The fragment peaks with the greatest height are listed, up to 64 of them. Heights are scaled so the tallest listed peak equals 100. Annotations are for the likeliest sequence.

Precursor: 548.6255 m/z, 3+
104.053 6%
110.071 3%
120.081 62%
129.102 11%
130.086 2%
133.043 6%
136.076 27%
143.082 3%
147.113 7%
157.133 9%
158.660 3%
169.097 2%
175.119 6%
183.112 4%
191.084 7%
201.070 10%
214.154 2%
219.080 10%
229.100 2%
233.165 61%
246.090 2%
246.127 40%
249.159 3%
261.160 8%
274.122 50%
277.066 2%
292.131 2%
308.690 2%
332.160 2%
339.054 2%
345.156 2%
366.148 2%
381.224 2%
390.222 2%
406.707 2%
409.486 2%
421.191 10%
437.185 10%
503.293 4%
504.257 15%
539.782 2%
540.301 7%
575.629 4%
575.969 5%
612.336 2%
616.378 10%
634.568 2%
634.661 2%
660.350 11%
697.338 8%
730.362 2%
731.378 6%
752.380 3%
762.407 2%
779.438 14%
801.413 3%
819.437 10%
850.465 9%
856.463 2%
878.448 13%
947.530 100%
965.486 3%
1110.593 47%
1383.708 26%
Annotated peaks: 147.113 y_1 +K; 503.293 y_4 +NNK; 616.378 y_5 +L; 308.690 y_5++; 779.438 y_6 +Y; 390.222 y_6++; 947.530 y_8 +PA; 1110.593 y_9 +Y; 612.336 y_10++ +I; 1383.708 y_11 +C[Carbamidomethyl]; 261.160 b_2 +FI; 421.191 b_3 +C[Carbamidomethyl]; 697.338 b_5 +IY; 129.102 y_1-H2O; 130.086 y_1-NH3; 762.407 y_6-NH3; 233.165 a_2; 169.097 int. PA; 246.127 int. IC[Carbamidomethyl]-CO; 274.122 int. IC[Carbamidomethyl]; 332.160 int. YPA; 437.185 int. C[Carbamidomethyl]IY; 120.081 immonium F; 133.043 immonium C(cam); 136.076 immonium Y
Likeliest peptide: FIC[Carbamidomethyl]IYPAYLNNKK
Posterior probability: 0.99
PTMs: carbamidomethylation on C3
Formula: C78H118N18O19S
Matched intensity: 73%
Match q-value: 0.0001
Protein's organism: Homo sapiens
Measured neutral mass: 1642.855 Da

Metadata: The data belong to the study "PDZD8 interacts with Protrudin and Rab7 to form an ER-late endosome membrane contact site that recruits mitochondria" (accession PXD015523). Organism(s): Homo sapiens. The proteins had been digested by trypsin. The data come from Q Exactive Plus. The peak lists were processed by MaxQuant, which moves fragments of known charge to their 1+ m/z.